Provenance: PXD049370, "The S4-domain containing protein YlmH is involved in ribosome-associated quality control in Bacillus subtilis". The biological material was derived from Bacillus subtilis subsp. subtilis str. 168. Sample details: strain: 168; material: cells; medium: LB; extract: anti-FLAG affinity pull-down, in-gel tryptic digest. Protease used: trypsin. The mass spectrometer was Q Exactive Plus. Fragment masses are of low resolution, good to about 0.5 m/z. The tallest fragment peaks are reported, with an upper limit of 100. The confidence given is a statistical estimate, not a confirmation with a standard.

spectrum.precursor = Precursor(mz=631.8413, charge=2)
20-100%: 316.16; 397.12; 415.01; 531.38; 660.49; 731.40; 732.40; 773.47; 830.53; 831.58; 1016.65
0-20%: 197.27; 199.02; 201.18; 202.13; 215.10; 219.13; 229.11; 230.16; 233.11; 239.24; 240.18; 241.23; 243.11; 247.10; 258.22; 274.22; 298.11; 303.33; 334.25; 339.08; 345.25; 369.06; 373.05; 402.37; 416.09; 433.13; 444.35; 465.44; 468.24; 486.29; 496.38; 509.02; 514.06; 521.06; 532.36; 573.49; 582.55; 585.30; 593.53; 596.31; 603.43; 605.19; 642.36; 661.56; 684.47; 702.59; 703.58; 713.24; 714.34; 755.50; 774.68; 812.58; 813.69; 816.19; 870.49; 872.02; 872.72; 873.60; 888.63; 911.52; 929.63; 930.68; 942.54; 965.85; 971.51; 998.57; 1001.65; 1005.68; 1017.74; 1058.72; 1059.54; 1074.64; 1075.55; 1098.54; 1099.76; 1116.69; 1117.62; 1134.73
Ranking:
1. (ac)-GFSVVAEEVRK	0.85
Error: +1.1 ppm
Matched intensity: 57%
Backbone bonds with an ion: 10 of 10
Measured neutral mass: 1261.668 Da
Ions assigned: 303.33 y2; 402.37 y3; 531.38 y4; 660.49 y5; 731.40 y6; 830.53 y7; 929.63 y8; 465.44 y8^2; 1016.65 y9; 509.02 y9^2; 582.55 y10^2; 334.25 b3; 433.13 b4; 532.36 b5; 603.43 b6; 1116.69 b10; 642.36 y5-H2O; 812.58 y7-H2O; 911.52 y8-H2O; 998.57 y9-H2O; 229.11 b2-H2O; 316.16 b3-H2O; 585.30 b6-H2O; 942.54 b9-H2O; 1098.54 b10-H2O; 219.13 a2; 661.56 y5 M+1; 813.69 y7-H2O M+1; 831.58 y7 M+1; 930.68 y8 M+1; 1017.74 y9 M+1; 1117.62 b10 M+1